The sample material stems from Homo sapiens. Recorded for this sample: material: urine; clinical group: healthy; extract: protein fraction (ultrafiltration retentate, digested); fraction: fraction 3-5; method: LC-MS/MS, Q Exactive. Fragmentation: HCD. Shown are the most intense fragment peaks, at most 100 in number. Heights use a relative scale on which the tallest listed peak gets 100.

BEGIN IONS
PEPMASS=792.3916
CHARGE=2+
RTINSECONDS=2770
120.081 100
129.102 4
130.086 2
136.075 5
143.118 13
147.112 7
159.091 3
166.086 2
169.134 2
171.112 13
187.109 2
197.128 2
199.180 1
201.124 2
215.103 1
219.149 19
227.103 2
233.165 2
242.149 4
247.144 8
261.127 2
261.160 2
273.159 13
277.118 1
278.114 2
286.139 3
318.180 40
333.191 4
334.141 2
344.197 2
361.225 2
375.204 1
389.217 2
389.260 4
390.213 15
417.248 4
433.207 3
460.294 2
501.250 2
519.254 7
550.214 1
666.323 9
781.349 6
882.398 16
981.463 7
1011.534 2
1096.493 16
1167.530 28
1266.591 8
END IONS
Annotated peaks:
120.081	imm(F)
129.102	y1-18
130.086	y1-17
143.118	a2
147.112	y1
159.091	imm(W)
171.112	b2
187.109	int(DV-28)
201.124	int(VT)
215.103	int(DV)
219.149	int(FV-28)
233.165	int(LF-28)
247.144	int(FV)
261.160	int(LF)
277.118	int(FE)
286.139	int(VAD)
318.180	b3
333.191	y2
334.141	int(FEG)
390.213	y3
417.248	b4
433.207	int(FVAD)
519.254	y4
666.323	y5
781.349	y6
882.398	y7
981.463	y8
1096.493	y9
1167.530	y10
1266.591	y11
Peptide call: GLFVADVTDFEGWK - 0.99
Formula: C75H106N16O22; Theoretical neutral mass: 1582.7668 Da; Mass error: +1.2 ppm; Backbone bonds with an ion: 12 of 13; Protein match: Galectin-3-binding protein (LGALS3BP, Q08380); Position in protein: 528-541; Protein's organism: Homo sapiens; Neutral mass: 1582.769 Da